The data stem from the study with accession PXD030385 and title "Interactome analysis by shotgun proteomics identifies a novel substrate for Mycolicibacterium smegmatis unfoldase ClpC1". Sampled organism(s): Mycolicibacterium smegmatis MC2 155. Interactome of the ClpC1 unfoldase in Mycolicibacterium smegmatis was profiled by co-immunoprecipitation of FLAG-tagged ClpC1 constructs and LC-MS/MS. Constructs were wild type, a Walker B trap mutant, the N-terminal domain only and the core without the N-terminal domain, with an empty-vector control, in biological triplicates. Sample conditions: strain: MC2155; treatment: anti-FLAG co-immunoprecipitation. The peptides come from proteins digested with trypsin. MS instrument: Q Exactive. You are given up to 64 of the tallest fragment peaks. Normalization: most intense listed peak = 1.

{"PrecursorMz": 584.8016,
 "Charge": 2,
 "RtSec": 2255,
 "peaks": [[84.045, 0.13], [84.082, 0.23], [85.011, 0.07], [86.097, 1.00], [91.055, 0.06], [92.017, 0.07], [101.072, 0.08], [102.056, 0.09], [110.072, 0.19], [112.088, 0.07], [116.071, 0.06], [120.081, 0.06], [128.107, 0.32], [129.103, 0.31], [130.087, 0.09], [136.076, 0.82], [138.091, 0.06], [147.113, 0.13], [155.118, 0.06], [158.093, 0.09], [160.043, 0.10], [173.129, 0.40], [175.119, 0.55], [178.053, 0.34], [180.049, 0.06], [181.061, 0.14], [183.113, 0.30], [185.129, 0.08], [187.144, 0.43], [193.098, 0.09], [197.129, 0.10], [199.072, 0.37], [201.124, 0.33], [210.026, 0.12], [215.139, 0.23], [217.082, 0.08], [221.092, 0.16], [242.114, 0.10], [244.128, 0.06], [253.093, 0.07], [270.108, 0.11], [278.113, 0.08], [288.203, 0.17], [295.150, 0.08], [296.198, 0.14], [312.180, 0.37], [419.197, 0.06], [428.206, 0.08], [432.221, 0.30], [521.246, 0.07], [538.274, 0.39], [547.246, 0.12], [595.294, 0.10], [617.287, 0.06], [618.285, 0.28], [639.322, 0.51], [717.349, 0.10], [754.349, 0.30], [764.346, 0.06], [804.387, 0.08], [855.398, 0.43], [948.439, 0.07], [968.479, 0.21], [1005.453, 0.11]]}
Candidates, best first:
1. VTLTDTPEHR (0.99)
Mods: none; Calculated monoisotopic mass: 1167.5884 Da; Precursor mass error: +0.2 ppm
What each peak is:
mz,ion
84.045,immonium E-H2O
86.097,immonium L/I
102.056,immonium E
110.072,immonium H
112.088,immonium R-NH3
158.093,y1-NH3
173.129,a2
175.119,y1
183.113,b2-H2O
187.144,TL-CO internal
197.129,TL-H2O internal
199.072,TD-H2O internal
201.124,b2
215.139,TL internal
217.082,TD internal
295.150,y2-NH3
296.198,b3-H2O
312.180,y2
419.197,y7-H2O²⁺
428.206,y7²⁺
521.246,y4-NH3
538.274,y4
639.322,y5
754.349,y6
855.398,y7
968.479,y8